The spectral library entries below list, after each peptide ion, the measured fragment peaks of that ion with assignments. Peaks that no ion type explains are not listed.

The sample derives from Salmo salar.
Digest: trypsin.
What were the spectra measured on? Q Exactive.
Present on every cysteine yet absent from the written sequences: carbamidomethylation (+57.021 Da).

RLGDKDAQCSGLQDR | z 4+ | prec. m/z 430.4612
418.204	1000 (y3)
175.119	524 (y1)
588.312	487 (y5)
442.242	450 (b4)
401.178	351 (y3-NH3)
378.704	318 (b7²⁺)
531.289	267 (y4)
290.146	205 (y2)
685.365	157 (b6)
675.343	156 (y6)
158.092	118 (y1-NH3)
334.179	105 (b6-H2O²⁺)
270.191	96 (b2)
434.220	96 (b8-NH3²⁺)
343.186	95 (b6²⁺)
327.216	49 (b3)
570.338	47 (b5)
200.103	34 (AQ internal)
884.464	34 (b8)
273.119	31 (y2-NH3)
171.113	28 (LG internal)
248.069	28 (CS internal)
Confidence: 0.99

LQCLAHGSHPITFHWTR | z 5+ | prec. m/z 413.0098
175.119	1000 (y1)
462.246	875 (y3)
847.419	710 (y6)
599.302	506 (y4)
300.156	353 (y4²⁺)
746.375	335 (y5)
276.166	310 (y2)
529.280	281 (y8²⁺)
1057.555	269 (y8)
353.187	266 (y8³⁺)
242.149	239 (b2)
225.122	236 (b2-NH3)
424.216	169 (y6²⁺)
419.177	131 (HGSH internal)
373.689	124 (y5²⁺)
Confidence: 0.99